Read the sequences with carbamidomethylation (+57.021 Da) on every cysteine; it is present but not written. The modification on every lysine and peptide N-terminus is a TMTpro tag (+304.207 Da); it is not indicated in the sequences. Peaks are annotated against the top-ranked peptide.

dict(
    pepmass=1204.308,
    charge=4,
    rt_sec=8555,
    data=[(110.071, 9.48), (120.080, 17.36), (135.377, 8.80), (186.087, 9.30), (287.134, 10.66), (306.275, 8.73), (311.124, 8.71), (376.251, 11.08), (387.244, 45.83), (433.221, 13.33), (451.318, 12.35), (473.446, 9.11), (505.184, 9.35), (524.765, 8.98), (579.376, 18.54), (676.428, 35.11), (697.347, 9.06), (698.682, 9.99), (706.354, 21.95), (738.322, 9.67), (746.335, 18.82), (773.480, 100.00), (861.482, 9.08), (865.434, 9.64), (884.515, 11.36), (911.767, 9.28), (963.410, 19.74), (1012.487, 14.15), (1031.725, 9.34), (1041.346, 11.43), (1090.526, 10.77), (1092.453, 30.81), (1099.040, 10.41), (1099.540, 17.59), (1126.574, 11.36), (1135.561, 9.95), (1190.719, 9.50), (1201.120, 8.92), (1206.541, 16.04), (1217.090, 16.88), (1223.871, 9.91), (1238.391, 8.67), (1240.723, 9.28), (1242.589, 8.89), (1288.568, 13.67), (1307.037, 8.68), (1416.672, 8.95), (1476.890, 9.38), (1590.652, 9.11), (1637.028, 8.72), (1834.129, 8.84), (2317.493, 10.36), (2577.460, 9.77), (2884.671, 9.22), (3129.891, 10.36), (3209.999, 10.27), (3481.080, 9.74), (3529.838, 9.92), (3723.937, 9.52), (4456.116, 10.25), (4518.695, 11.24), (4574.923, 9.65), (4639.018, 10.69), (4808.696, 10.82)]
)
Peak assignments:
110.071 → immonium H
120.080 → immonium F
186.087 → int. QG
287.134 → int. TQG
376.251 → b1
387.244 → y4^2
451.318 → y1
579.376 → y2
676.428 → y3
773.480 → y4
865.434 → b5-H3PO4
884.515 → y5-NH3
963.410 → b5
1090.526 → y15-NH3^2
1092.453 → b6
1099.040 → y15^2
1099.540 → y15^2 isotope
1288.568 → b8-H2O
Proposed peptides:
* AYS(ph)QEEITQGFEETGDTLYAPY(ph)STHFQLQNQPPQK (0.40)
* AY(ph)SQEEITQGFEETGDTLYAPY(ph)STHFQLQNQPPQK (0.05)
Same sequence; the site is what is uncertain.
Observed mass: 4813.203 Da

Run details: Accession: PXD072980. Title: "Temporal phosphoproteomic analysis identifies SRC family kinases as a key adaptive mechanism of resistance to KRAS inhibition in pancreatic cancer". The sample was prepared from Homo sapiens. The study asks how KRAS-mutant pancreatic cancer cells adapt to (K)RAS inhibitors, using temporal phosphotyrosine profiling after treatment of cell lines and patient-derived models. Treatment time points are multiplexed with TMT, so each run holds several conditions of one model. Tryptic peptides TMT-labelled and pooled; phosphotyrosine immunoprecipitation (4G10, PT66) then Fe-NTA cleanup; C18 capillary nanoLC, DDA on Orbitrap Exploris 480; crude total peptides run on Q Exactive Plus for channel normalisation. Conditions of this sample: strain: Panc 04.03; material: pancreatic cancer cells. Proteins were proteolysed with trypsin. Instrument: Orbitrap Exploris 480, HCD.